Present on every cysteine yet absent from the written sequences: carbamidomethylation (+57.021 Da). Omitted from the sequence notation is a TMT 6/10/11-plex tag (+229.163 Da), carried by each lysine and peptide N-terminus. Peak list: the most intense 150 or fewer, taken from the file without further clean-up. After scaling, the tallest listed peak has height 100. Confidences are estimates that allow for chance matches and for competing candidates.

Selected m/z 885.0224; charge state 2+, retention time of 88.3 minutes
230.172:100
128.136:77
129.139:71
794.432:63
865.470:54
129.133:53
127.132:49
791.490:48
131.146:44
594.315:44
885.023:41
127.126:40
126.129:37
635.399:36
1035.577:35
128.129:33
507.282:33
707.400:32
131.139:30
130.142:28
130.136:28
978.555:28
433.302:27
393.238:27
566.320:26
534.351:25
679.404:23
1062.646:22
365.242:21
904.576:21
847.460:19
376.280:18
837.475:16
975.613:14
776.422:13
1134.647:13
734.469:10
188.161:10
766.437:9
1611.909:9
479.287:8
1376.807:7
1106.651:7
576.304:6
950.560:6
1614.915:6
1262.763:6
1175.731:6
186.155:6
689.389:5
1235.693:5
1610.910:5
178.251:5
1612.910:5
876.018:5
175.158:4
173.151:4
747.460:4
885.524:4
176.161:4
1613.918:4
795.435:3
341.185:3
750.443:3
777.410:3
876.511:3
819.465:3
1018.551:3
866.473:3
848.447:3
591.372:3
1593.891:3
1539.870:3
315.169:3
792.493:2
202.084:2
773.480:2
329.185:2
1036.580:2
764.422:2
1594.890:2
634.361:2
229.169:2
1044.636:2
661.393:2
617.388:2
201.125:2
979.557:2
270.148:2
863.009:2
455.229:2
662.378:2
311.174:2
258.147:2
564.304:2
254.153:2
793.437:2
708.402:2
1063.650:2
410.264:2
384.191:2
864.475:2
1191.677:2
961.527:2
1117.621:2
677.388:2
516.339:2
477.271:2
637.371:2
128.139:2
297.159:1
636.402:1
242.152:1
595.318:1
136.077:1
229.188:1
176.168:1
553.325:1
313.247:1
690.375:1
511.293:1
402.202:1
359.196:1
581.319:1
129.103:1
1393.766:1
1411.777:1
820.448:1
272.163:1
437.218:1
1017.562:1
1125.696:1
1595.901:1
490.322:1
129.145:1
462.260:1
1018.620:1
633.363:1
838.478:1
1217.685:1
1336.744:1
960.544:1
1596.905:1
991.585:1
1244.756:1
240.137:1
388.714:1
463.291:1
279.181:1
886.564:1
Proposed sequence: YNSLSAIGVTTGK
Reliability: 99%
PTMs: only the fixed ones
Molecular formula: C73[13C]8H135N17[15N]2O24
Precursor error: +9.4 ppm
Matched intensity: 91%
From protein: Flagellar hook-associated protein 2 (Dhaf_4166, B8FTT2)
Residues: 369-381
Precursor neutral mass: 1768.030 Da
Order not shown by the fragments: none
Assignments:
y1: 376.280
y2: 433.302
y3: 534.351
y4: 635.399
y5: 734.469
y6: 791.490
y7: 904.576
y8: 975.613
y9: 1062.646
y10: 1175.731
y11: 1262.763
y12: 1376.807
b1: 393.238
b2: 507.282
b3: 594.315
b4: 707.400
b5: 794.432
b6: 865.470
b7: 978.555
b8: 1035.577
b9: 1134.647
b10: 1235.693
b11: 1336.744
b12: 1393.766
y3-H2O: 516.339
y4-H2O: 617.388
y6-H2O: 773.480
y9-H2O: 1044.636
y11-H2O: 1244.756
b3-H2O: 576.304
b4-H2O: 689.389
b4-NH3: 690.375
b5-H2O: 776.422
b5-NH3: 777.410
b6-H2O: 847.460
b6-NH3: 848.447
b7-H2O: 960.544
b7-NH3: 961.527
b8-H2O: 1017.562
b8-NH3: 1018.551
b9-NH3: 1117.621
b10-H2O: 1217.685
a1: 365.242
a2: 479.287
a3: 566.320
a4: 679.404
a5: 766.437
a6: 837.475
a7: 950.560
a9: 1106.651
prec-H2O 2+: 876.018
prec 2+: 885.023
internal SL: 201.125
internal NS: 202.084
internal GVT-H2O: 240.137
internal AIG: 242.152
internal LSA-H2O: 254.153
internal GVT: 258.147
internal LSA: 272.163
internal NSL-H2O: 297.159
internal NSL: 315.169
internal SAIG: 329.185
internal SLSA: 359.196
internal NSLS: 402.202
Imm-Y: 136.077
cleaved tag: 230.172
reporter ion: 126.129
reporter ion: 127.126
reporter ion: 127.132
reporter ion: 128.129
reporter ion: 128.136
reporter ion: 128.139
reporter ion: 129.133
reporter ion: 129.139
reporter ion: 129.145
reporter ion: 130.136
reporter ion: 130.142
reporter ion: 131.139
reporter ion: 131.146
b3 isotope: 595.318
y4 isotope: 636.402
b4 isotope: 708.402
y6 isotope: 792.493
b5 isotope: 795.435
a6 isotope: 838.478
b6 isotope: 866.473
prec 2+ isotope: 885.524
b7 isotope: 979.557
b8 isotope: 1036.580
y9 isotope: 1063.650

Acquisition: The analysed material came from Desulfitobacterium hafniense DCB-2. The sample: strain: DCB-2; material: cells; extract: OFF-Gel peptide fraction; fraction: 12. The protease here was trypsin. Spectra from Orbitrap Fusion Lumos, fragmentation method HCD.